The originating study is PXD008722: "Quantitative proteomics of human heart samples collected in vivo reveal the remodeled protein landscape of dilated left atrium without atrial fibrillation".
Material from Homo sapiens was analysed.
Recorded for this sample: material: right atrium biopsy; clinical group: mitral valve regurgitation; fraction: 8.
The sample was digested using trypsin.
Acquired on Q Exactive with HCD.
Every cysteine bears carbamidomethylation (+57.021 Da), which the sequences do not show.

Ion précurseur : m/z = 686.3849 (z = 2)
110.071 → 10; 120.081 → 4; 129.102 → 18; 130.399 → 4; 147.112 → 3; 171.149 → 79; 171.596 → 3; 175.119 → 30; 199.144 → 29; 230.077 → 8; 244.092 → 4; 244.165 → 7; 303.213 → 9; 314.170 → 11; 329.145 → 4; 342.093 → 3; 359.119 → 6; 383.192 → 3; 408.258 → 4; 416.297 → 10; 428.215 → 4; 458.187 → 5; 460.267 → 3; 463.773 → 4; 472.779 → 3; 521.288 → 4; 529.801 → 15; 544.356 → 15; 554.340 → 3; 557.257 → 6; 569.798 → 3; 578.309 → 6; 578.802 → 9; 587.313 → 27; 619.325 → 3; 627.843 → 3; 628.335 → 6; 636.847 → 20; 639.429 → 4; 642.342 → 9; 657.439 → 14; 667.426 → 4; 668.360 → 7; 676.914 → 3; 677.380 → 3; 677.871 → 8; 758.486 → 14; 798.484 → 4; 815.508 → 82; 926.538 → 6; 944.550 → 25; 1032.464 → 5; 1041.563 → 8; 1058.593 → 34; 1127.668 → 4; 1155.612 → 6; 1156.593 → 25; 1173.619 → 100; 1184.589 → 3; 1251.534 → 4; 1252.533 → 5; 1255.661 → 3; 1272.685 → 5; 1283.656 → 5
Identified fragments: 175.119: y1; 303.213: y2; 416.297: y3; 544.356: y4; 657.439: y5; 758.486: y6; 815.508: y7; 408.258: y7^2; 944.550: y8; 472.779: y8^2; 1058.593: y9; 529.801: y9^2; 1173.619: y10; 587.313: y10^2; 1272.685: y11; 636.847: y11^2; 199.144: b2; 314.170: b3; 428.215: b4; 557.257: b5; 798.484: y7-NH3; 926.538: y8-H2O; 463.773: y8-H2O^2; 1041.563: y9-NH3; 521.288: y9-NH3^2; 1155.612: y10-H2O; 1156.593: y10-NH3; 578.309: y10-H2O^2; 578.802: y10-NH3^2; 1255.661: y11-NH3; 627.843: y11-H2O^2; 628.335: y11-NH3^2; 171.149: a2; 677.380: precursor-H2O^2; 677.871: precursor-NH3^2; 230.077: internal-DN; 244.092: internal-NE; 329.145: internal-VDN; 359.119: internal-DNE; 458.187: internal-VDNE
Peptide candidates:
  VVDNEGTLQLKR (99%)
Elemental formula: C58H102N18O20
Monoisotopic mass: 1370.7518 Da
Precursor error: +2.5 ppm
Protein match: WD repeat-containing protein 13 (WDR13, Q9H1Z4)
Position in protein: 386-397
Organism: Homo sapiens
Neutral mass: 1370.755 Da
Order not fixed by the main ion series: none